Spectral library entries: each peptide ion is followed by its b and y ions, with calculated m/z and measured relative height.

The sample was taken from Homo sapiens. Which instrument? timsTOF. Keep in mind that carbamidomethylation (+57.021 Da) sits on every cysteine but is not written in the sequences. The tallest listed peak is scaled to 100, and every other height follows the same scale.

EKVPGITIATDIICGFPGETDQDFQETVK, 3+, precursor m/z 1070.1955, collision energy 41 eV
747.341	94	y13(2+)
784.921	69	b15(2+)
838.503	30	b8
909.540	55	b9
1000.014	82	b19(2+)
1210.559	41	y10
1238.699	100	b12
1339.601	10	y11
1640.744	13	y14

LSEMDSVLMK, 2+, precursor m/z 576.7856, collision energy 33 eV
278.153	100	y2
391.237	36	y3
577.338	52	y5
692.365	72	y6
762.334	63	b7
823.405	85	y7
875.418	85	b8
952.448	56	y8
1039.480	93	y9

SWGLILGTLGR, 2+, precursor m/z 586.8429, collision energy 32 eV
331.140	30	b3
444.224	24	b4
446.272	47	y4
503.294	72	y5
557.308	53	b5
616.378	73	y6
670.392	87	b6
729.462	100	y7
842.546	37	y8
899.567	50	y9